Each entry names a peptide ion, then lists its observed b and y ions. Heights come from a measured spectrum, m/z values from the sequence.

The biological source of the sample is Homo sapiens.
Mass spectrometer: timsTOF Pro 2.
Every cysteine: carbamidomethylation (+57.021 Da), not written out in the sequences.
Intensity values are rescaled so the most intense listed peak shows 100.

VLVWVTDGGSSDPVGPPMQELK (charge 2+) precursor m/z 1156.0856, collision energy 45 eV
	745.391 ... 62 y6
	842.444 ... 100 y7
	899.466 ... 81 y8
	1014.525 ... 15 b10
	1095.587 ... 15 y10
	1412.706 ... 41 b14
	1441.699 ... 34 y14

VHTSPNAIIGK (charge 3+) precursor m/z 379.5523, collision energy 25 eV
	317.218 ... 71 y3
	338.182 ... 99 b3
	425.214 ... 100 b4
	430.302 ... 66 y4
	501.340 ... 28 y5
	522.267 ... 40 b5
	615.382 ... 45 y6
	636.310 ... 47 b6
	707.347 ... 51 b7

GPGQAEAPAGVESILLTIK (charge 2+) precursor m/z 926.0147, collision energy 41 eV
	340.162 ... 100 b4
	361.245 ... 25 y3
	411.199 ... 52 b5
	474.329 ... 59 y4
	540.241 ... 81 b6
	587.413 ... 28 y5
	611.278 ... 81 b7
	700.497 ... 61 y6
	708.331 ... 33 b8
	779.368 ... 23 b9
	787.529 ... 56 y7
	836.390 ... 91 b10
	916.571 ... 11 y8
	935.458 ... 82 b11
	1015.640 ... 50 y9
	1072.661 ... 23 y10
	1143.698 ... 37 y11
	1151.533 ... 42 b13
	1240.751 ... 65 y12
	1264.617 ... 36 b14
	1311.788 ... 69 y13
	1377.701 ... 54 b15
	1440.831 ... 47 y14
	1490.785 ... 54 b16
	1511.868 ... 72 y15

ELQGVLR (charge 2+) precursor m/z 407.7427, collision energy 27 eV
	288.203 ... 39 y2
	387.271 ... 37 y3
	444.293 ... 100 y4
	572.352 ... 51 y5
	685.436 ... 14 y6

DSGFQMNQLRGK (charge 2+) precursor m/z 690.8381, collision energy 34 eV
	360.235 ... 100 y3
	407.156 ... 38 b4
	473.319 ... 19 y4
	535.215 ... 34 b5
	601.378 ... 17 y5
	666.255 ... 48 b6
	715.421 ... 74 y6
	846.461 ... 62 y7
	908.357 ... 30 b8
	974.520 ... 76 y8
	1021.441 ... 32 b9
	1121.588 ... 17 y9
	1178.610 ... 38 y10

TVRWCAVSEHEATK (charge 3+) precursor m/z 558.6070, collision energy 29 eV
	293.153 ... 33 y5++
	352.171 ... 40 b5++
	357.224 ... 33 b3
	387.689 ... 37 b6++
	401.190 ... 50 y7++
	437.224 ... 27 b7++
	448.240 ... 51 y4
	450.725 ... 42 y8++
	486.243 ... 25 y9++
	543.304 ... 28 b4
	566.259 ... 35 y10++
	585.299 ... 39 y5
	613.790 ... 77 b10++
	659.298 ... 26 y11++
	678.312 ... 59 b11++
	703.334 ... 40 b5
	713.830 ... 43 b12++
	714.342 ... 31 y6
	737.349 ... 27 y12++
	764.354 ... 40 b13++
	774.372 ... 100 b6
	786.883 ... 33 y13++
	801.374 ... 89 y7
	873.440 ... 28 b7
	900.442 ... 45 y8
	960.472 ... 5 b8
	971.479 ... 4 y9
	1089.515 ... 5 b9

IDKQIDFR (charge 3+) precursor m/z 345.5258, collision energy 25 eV
	229.118 ... 45 b2
	322.187 ... 100 y2
	403.730 ... 61 y6++
	437.214 ... 32 y3
	485.272 ... 23 b4
	550.298 ... 55 y4
	678.357 ... 87 y5

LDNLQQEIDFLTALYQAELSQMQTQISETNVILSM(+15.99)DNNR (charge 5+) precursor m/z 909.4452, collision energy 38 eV
	403.205 ... 17 y3
	433.195 ... 66 y7++
	518.232 ... 43 y4
	665.267 ... 100 y5
	712.362 ... 37 b6
	752.299 ... 28 y6
	811.396 ... 7 y14++
	865.383 ... 86 y7
	925.949 ... 37 y16++
	978.467 ... 33 y8
	1069.516 ... 35 b9
	1216.584 ... 18 b10
	1219.586 ... 55 y21++
	1292.626 ... 30 y11
	1329.668 ... 38 b11

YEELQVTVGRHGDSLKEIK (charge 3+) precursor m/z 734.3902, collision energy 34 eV
	293.113 ... 49 b2
	389.239 ... 50 y3
	422.156 ... 95 b3
	517.334 ... 52 y4
	535.240 ... 29 b4
	591.833 ... 73 y10++
	620.344 ... 70 y11++
	656.836 ... 67 b11++
	663.298 ... 59 b5
	669.878 ... 41 y12++
	717.451 ... 50 y6
	720.402 ... 57 y13++
	742.860 ... 42 b13++
	762.367 ... 39 b6
	769.936 ... 100 y14++
	832.477 ... 39 y7
	833.965 ... 94 y15++
	863.415 ... 33 b7
	889.499 ... 24 y8
	890.507 ... 65 y16++
	955.029 ... 42 y17++
	971.487 ... 58 b17++
	1019.550 ... 54 y18++
	1028.029 ... 29 b18++

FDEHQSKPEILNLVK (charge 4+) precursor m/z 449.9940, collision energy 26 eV
	263.103 ... 64 b2
	359.265 ... 29 y3
	473.308 ... 13 y4
	529.204 ... 43 b4
	549.746 ... 100 b9++
	586.392 ... 15 y5
	606.288 ... 93 b10++
	699.476 ... 77 y6
	703.412 ... 95 y12++
	744.295 ... 36 b6
	828.519 ... 16 y7
	872.390 ... 37 b7
	925.572 ... 61 y8
	1053.667 ... 68 y9
	1098.485 ... 29 b9

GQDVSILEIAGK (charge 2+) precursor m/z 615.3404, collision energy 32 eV
	275.171 ... 10 y3
	301.114 ... 4 b3
	388.255 ... 13 y4
	400.183 ... 5 b4
	487.215 ... 5 b5
	517.298 ... 13 y5
	600.299 ... 5 b6
	630.382 ... 39 y6
	713.383 ... 5 b7
	743.466 ... 25 y7
	830.498 ... 100 y8
	842.425 ... 5 b8
	929.567 ... 27 y9
	955.509 ... 3 b9
	1044.594 ... 45 y10

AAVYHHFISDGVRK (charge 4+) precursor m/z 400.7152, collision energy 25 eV
	242.150 ... 37 b3
	303.214 ... 33 y2
	413.703 ... 7 b7++
	459.304 ... 68 y4
	461.261 ... 37 y8++
	470.245 ... 28 b8++
	529.791 ... 35 y9++
	574.331 ... 36 y5
	598.320 ... 27 y10++
	649.320 ... 24 b12++
	661.363 ... 100 y6
	679.852 ... 54 y11++
	727.370 ... 29 b13++
	729.386 ... 29 y12++
	774.447 ... 52 y7
	921.515 ... 57 y8
	1058.574 ... 23 y9

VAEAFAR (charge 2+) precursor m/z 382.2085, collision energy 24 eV
	246.156 ... 14 y2
	393.224 ... 16 y3
	464.262 ... 29 y4
	593.304 ... 27 y5
	664.341 ... 100 y6

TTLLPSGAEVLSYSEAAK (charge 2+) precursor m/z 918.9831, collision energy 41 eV
	316.187 ... 69 b3
	429.271 ... 90 b4
	505.262 ... 100 y5
	526.324 ... 70 b5
	613.356 ... 49 b6
	668.325 ... 9 y6
	755.357 ... 31 y7
	868.441 ... 24 y8
	870.457 ... 50 b9
	967.509 ... 19 y9
	969.525 ... 11 b10
	1082.609 ... 20 b11
	1096.552 ... 23 y10
	1167.589 ... 55 y11
	1169.641 ... 9 b12
	1224.611 ... 36 y12
	1311.643 ... 36 y13
	1408.695 ... 65 y14
	1419.737 ... 29 b14
	1634.864 ... 11 y16